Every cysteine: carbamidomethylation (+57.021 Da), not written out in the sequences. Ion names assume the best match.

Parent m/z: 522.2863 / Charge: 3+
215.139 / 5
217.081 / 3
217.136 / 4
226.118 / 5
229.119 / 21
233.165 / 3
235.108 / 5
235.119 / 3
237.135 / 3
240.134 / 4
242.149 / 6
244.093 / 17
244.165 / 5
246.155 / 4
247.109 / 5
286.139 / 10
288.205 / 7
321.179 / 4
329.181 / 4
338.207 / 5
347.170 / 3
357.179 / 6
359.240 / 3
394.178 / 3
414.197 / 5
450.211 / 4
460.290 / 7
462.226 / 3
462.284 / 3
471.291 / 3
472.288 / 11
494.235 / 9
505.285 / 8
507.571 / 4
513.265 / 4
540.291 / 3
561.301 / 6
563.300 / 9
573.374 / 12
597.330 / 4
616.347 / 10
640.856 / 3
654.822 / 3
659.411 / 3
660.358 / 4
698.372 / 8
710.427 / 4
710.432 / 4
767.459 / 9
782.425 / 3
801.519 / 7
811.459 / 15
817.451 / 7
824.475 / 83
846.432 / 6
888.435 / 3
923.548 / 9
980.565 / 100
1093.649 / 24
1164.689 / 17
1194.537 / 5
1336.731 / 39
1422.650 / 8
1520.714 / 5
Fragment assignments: 215.14 int. LT; 229.12 b2; 242.15 int. ALG; 244.09 int. GDA; 286.14 b3; 288.21 y2; 357.18 int. LGDA; 359.24 y3; 460.29 y4; 462.28 y9^2; 573.37 y5; 660.36 y14-NH3^2; 710.43 y6; 767.46 y7; 824.48 y8; 923.55 y9; 980.57 y10; 1093.65 y11; 1164.69 y12; 1336.73 y14
Rank 1: DLGDALGVGGHLTALR
Match confidence: almost certain
Mods: none
Calculated monoisotopic mass: 1563.8369 Da
Intensity explained: 63%
Taxon: Streptomyces rimosus
Neutral mass: 1563.837 Da

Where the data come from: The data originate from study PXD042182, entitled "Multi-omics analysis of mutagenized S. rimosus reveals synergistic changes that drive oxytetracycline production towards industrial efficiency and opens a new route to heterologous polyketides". Taxon: Streptomyces rimosus subsp. rimosus. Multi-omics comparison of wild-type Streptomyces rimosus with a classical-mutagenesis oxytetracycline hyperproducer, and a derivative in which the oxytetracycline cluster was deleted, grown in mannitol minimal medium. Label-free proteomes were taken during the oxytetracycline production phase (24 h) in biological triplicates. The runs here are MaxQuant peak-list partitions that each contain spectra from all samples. Proteins were digested with trypsin. The instrument was Q Exactive HF. Multiply charged fragments may be listed at their singly charged m/z, since the data were charge-deconvoluted.